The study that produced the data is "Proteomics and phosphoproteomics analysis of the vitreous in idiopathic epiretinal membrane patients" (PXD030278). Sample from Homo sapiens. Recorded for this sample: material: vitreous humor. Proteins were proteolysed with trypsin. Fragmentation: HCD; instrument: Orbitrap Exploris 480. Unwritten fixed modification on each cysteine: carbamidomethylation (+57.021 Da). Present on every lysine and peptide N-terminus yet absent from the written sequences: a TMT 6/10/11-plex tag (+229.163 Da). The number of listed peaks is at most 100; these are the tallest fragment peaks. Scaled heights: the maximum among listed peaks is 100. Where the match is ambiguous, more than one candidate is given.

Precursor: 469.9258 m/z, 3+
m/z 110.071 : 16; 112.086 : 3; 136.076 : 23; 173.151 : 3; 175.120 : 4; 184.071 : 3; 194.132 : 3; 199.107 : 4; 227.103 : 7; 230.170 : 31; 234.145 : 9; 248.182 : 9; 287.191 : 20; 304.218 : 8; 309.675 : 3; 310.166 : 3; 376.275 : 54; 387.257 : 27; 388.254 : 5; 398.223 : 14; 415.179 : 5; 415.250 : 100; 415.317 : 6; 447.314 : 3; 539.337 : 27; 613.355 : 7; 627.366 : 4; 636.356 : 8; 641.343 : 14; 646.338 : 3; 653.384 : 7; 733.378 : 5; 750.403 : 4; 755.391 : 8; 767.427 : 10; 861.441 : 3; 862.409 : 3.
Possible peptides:
#1 GQPENNYK	near certain, 99%
Modified residues: only the fixed ones; Molecular formula: C56[13C]8H100N14[15N]2O19; Share of listed intensity explained: 77%; Cleavages seen: 6 of 7; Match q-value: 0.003; Neutral mass: 1406.756 Da; Peptide ends: one end was not made by the enzyme; Residues the ladder does not order: P3-E4
Annotation: 136.076 [Imm-Y]; 199.107 [int. PE-CO]; 227.103 [int. PE]; 230.170 [tag ion]; 287.191 [b1]; 376.275 [y1]; 387.257 [a2]; 398.223 [b2-NH3]; 415.250 [b2]; 539.337 [y2]; 636.356 [y3-NH3]; 641.343 [b4]; 653.384 [y3]; 750.403 [y4-NH3]; 755.391 [b5]; 767.427 [y4]